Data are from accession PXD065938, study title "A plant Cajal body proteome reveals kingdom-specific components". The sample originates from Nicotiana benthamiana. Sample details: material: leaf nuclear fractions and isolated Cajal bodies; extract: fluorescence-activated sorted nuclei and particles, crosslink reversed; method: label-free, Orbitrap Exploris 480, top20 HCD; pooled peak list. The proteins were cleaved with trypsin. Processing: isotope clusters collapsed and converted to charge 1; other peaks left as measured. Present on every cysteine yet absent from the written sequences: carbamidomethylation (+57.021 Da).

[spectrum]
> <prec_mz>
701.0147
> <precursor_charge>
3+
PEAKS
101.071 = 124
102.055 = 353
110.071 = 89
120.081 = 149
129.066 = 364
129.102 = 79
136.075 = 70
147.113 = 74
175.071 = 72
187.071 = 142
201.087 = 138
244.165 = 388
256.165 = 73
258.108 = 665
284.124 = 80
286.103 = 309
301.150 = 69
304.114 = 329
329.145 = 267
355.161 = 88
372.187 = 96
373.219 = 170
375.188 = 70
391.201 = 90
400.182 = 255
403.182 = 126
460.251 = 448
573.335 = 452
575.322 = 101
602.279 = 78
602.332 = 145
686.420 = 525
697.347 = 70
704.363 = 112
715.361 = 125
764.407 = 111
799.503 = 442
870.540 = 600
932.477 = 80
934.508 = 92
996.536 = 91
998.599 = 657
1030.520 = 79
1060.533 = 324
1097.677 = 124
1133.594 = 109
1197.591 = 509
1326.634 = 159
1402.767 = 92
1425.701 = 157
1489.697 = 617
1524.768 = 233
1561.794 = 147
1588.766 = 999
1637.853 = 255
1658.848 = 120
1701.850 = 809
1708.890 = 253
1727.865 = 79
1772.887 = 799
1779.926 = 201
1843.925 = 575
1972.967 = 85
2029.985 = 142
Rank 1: AGEAAIVYEHGADIEALM[Oxidation]PK [secure]
Chemical formula: C92H145N23O31S
Share of listed intensity explained: 63%
Fragment ions:
y14: 1588.766
y15: 1701.850
y16: 1772.887
b3: 258.108
y13: 1489.697
y17: 1843.925
y11: 1197.591
y2: 244.165
b2: 129.066
Imm-E: 102.055
y10: 1060.533
b4: 329.145
b5: 400.182
y15-CH4SO: 1637.853
y16-CH4SO: 1708.890
y14-CH4SO: 1524.768
y17-CH4SO: 1779.926
y12: 1326.634
y13-CH4SO: 1425.701
y19: 2029.985
int GE: 187.071
int EA: 201.087
a2: 101.071
y6: 704.363
y11-CH4SO: 1133.594
y5: 575.322
a5: 372.187
y10-CH4SO: 996.536
y3: 391.201
Imm-H: 110.071
y18: 1972.967
y8: 932.477
y1-H2O: 129.102
y1: 147.113
int AAI: 256.165
Imm-Y: 136.075
a4: 301.150